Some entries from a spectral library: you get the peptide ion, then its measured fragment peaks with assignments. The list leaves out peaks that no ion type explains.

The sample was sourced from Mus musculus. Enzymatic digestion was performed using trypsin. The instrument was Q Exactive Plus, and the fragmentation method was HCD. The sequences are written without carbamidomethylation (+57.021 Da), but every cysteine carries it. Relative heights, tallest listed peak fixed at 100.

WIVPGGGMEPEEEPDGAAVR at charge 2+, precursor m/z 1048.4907
155.081	2	internal PG
159.092	4	immonium W
175.119	9	y1
212.102	5	internal PGG
269.124	9	internal PGGG
272.175	59	a2
300.170	50	b2
345.225	2	y3
399.239	5	b3
400.164	12	internal PGGGM
473.282	38	y5
529.206	35	internal PGGGME
585.276	4	y11 2+
685.362	28	y7
814.407	10	y8
840.371	3	y17-H2O 2+
840.871	6	y17-NH3 2+
849.374	53	y17 2+
898.906	9	y18 2+
943.436	7	y9
1072.494	2	y10
1151.532	2	y11-H2O
1169.540	100	y11
1280.570	5	y12-H2O
1298.589	14	y12
1429.630	5	y13
1486.653	4	y14
1543.670	4	y15
1544.661	4	y15 iso1
1600.688	8	y16
1680.721	2	b16
1697.744	56	y17
1796.794	5	y18
Conf.: 99%

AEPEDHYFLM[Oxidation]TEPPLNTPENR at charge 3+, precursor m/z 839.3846
173.092	10	a2
175.119	8	y1
183.149	6	internal PL-CO
199.107	2	internal TP
201.087	10	b2
211.144	3	internal PL
227.102	5	internal EP
228.134	2	internal LN
289.162	10	y2
470.745	9	y8 2+
479.189	2	internal PEDH
510.272	2	y9-H2O 2+
510.761	3	y9-NH3 2+
515.257	15	y4
519.272	92	y9 2+
523.284	3	internal PPLNT
616.302	3	y5
642.247	3	internal PEDHY
713.320	3	y6-NH3
730.348	15	y6
789.319	8	internal PEDHYF
842.334	10	b7
843.432	7	y7
940.484	32	y8
989.406	10	b8
1019.522	3	y9-H2O
1020.501	6	y9-NH3
1037.535	100	y9
1102.476	14	b9
1249.517	3	b10
1267.631	3	y11
1415.611	5	b12-CH4SO
1479.605	12	b12
Conf.: 99%

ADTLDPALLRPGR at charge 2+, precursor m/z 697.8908
112.087	1	immonium R-NH3
141.102	1	internal PA-CO
169.097	2	internal PA
175.119	4	y1
187.072	1	b2
187.144	1	internal TL-CO
215.138	1	internal TL
217.081	1	internal DT
270.108	2	b3-H2O
288.118	5	b3
329.193	5	y3
330.164	2	internal DTL
383.196	1	b4-H2O
431.765	3	y8-NH3 2+
440.279	100	y8 2+
497.796	1	y9 2+
516.224	1	b5
551.368	2	internal PALLR
581.352	1	y5-NH3
604.858	12	y11 2+
694.435	2	y6-NH3
862.524	5	y8-NH3
879.550	5	y8
977.553	2	y9-NH3
994.577	1	y9
Conf.: 99%